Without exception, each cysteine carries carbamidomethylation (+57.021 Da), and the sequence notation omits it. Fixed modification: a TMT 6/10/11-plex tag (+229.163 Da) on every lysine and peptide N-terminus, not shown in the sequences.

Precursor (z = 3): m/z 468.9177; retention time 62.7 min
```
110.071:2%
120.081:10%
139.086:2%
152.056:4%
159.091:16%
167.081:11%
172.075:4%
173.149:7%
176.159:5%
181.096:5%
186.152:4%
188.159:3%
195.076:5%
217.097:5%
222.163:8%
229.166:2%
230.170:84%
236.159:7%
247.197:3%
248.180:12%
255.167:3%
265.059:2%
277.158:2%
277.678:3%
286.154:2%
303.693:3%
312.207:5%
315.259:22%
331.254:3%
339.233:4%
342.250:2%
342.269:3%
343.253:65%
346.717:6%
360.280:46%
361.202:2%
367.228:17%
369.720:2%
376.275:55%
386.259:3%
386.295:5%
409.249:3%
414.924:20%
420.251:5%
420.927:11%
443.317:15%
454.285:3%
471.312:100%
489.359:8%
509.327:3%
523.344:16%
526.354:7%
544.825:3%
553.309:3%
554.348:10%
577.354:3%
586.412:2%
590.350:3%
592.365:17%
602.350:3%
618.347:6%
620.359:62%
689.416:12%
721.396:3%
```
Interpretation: LQM(ox)PS(ph)FK
Confidence in the match: confident, 99%
PTMs: oxidation on M3 and phosphorylation on S5; Chemical formula: C55[13C]8H104N11[15N]2O18PS; Theoretical neutral mass: 1403.7290 Da; Intensity explained: 54%; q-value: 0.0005; From protein: Protein AHNAK2 (AHNAK2, Q8IVF2)
Matched peaks: 376.275 (y_1), 523.344 (y_2), 343.253 (b_1), 471.312 (b_2), 618.347 (b_3), 592.365 (y_3-H3PO4), 689.416 (y_4-H3PO4), 454.285 (b_2-NH3), 554.348 (b_3-CH4SO), 315.259 (a_1), 443.317 (a_2), 590.350 (a_3), 265.059 (PS(ph) internal), 120.081 (immonium F), 230.170 (cleaved tag)

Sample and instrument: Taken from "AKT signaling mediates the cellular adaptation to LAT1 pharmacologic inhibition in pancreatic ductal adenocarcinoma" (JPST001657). The biological source of the sample is Homo sapiens. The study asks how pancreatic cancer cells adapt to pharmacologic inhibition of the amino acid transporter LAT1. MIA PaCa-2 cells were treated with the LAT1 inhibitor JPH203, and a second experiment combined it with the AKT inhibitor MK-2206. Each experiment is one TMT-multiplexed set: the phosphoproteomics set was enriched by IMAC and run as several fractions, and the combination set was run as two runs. Enzymatic digestion was performed using trypsin. MS instrument: Q Exactive.